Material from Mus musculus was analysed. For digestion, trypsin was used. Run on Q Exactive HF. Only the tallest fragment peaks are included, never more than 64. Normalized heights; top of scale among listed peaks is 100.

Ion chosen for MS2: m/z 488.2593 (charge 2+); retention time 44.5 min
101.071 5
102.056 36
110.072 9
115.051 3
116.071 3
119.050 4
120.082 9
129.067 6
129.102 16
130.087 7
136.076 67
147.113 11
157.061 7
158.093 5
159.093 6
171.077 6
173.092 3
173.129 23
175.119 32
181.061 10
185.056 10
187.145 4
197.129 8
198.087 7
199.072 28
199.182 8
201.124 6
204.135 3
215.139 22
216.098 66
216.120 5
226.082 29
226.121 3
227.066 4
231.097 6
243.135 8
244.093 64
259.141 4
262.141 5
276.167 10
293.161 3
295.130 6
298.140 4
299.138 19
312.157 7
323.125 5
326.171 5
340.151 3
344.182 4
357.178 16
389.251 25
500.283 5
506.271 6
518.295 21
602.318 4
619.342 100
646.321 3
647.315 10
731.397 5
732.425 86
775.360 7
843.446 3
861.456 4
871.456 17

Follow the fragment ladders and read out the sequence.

At charge 2+, a precursor m/z of 488.2593 gives a neutral mass of 974.504 Da.

y series from the C-terminal end, starting value H2O + H+ (19.018):
y1 175.119: +156.101 = R
y2 276.167: +101.048 = T
y3 389.251: +113.084 = L/I
y4 518.295: +129.044 = E
y5 619.342: +101.047 = T
y6 732.425: +113.083 = L/I
How far from the last y ion to MH+? 243.09 = a gap, perhaps D + Q, or E + N, or G + W

We read the b series from the N-terminus, starting from a proton (1.007):
b2 244.093: +243.086 = a gap, perhaps D + Q, or E + N, or G + W
b3 357.178: +113.085 = L/I

Sequence with mass gaps: (243.086 Da)LTELTR. Each L may be isoleucine.

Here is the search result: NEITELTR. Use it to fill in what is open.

243.086 Da is NE, whose residues add up to 243.086.
Peptide mass: 974.503 Da (calculated).

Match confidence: 99%
What each peak is: {"102.056": "imm E", "158.093": "y1-NH3", "175.119": "y1", "187.145": "int. IT-CO", "197.129": "int. IT-H2O", "215.139": "int. IT", "216.098": "a2", "226.082": "b2-H2O", "227.066": "b2-NH3", "231.097": "int. TE", "243.135": "int. EI", "244.093": "b2", "259.141": "y2-NH3", "276.167": "y2", "326.171": "int. EIT-H2O", "340.151": "b3-NH3", "344.182": "int. EIT", "357.178": "b3", "389.251": "y3", "500.283": "y4-H2O", "518.295": "y4", "602.318": "y5-NH3", "619.342": "y5", "732.425": "y6"}